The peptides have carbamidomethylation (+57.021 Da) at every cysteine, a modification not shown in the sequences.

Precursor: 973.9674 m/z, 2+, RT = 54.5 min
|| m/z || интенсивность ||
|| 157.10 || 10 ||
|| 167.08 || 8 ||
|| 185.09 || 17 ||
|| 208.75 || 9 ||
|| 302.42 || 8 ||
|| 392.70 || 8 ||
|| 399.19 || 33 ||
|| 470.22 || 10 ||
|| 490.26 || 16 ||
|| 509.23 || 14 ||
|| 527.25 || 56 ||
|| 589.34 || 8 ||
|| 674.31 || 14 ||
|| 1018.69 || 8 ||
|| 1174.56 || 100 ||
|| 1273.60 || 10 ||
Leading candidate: (+42.01)-AAVDAGFVPNDMQVGQTGK, 0.40; else none of these, 0.60
Measured neutral mass: 1945.920 Da
Peak annotations: 1174.56 is y11 | 527.25 is b6 | 399.19 is b4 | 185.09 is b2 | 490.26 is y5 | 509.23 is b6-H2O | 674.31 is b7 | 157.10 is a2 | 470.22 is b5 | 589.34 is y6 | 167.08 is b2-H2O

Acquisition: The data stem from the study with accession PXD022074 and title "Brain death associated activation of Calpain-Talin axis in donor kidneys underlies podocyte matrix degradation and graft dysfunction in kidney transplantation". Taxon: Homo sapiens. Recorded for this sample: run type: fraction series; material: kidney cortex biopsy, pooled; fraction: gel slice 17. The digest was prepared with trypsin. The peptides were measured on Q Exactive HF.